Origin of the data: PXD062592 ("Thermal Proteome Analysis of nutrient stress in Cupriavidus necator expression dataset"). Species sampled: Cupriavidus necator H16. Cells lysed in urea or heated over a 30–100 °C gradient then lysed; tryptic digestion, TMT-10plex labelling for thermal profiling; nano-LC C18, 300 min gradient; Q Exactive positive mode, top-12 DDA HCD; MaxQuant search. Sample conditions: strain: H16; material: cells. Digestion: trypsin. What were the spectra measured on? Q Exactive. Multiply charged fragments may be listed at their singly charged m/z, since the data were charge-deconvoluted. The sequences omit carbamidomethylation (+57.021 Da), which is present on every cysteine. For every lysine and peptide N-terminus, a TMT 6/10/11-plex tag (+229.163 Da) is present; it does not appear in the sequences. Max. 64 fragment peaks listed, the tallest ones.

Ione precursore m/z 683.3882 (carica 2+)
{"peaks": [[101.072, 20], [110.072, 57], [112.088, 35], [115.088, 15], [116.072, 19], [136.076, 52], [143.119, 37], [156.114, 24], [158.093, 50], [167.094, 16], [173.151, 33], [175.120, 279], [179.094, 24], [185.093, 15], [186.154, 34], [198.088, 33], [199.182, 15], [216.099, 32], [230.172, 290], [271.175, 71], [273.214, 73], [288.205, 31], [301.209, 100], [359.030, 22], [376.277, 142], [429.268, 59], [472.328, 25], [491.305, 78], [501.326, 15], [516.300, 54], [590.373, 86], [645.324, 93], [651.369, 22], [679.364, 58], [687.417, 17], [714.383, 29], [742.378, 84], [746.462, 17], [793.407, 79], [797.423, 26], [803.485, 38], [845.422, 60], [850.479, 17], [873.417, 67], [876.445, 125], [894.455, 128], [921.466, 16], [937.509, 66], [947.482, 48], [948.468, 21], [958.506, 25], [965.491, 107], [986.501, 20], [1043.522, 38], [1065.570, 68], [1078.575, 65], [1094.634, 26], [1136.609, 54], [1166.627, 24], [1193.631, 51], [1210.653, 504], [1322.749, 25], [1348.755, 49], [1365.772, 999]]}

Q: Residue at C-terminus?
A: R = arginine.

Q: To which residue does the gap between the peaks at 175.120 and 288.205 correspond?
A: Here the gap is 113.085, a match for leucine or isoleucine (L/I) with its residue mass of 113.084.

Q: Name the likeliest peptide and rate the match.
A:
1. AQSYNTALLR | 0.99

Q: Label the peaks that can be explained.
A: 101.07 imm Q; 112.09 imm R-NH3; 136.08 imm Y; 158.09 y1-NH3; 175.12 y1; 230.17 intact tag; 271.18 y2-NH3; 273.21 a1; 288.21 y2; 301.21 b1; 429.27 b2; 472.33 y4; 516.30 b3; 651.37 a4; 679.36 b4; 687.42 y6; 793.41 b5; 850.48 y7; 876.45 b6-H2O; 894.46 b6; 937.51 y8; 947.48 b7-H2O; 948.47 b7-NH3; 965.49 b7; 1065.57 y9; 1078.58 b8; 1365.77 parent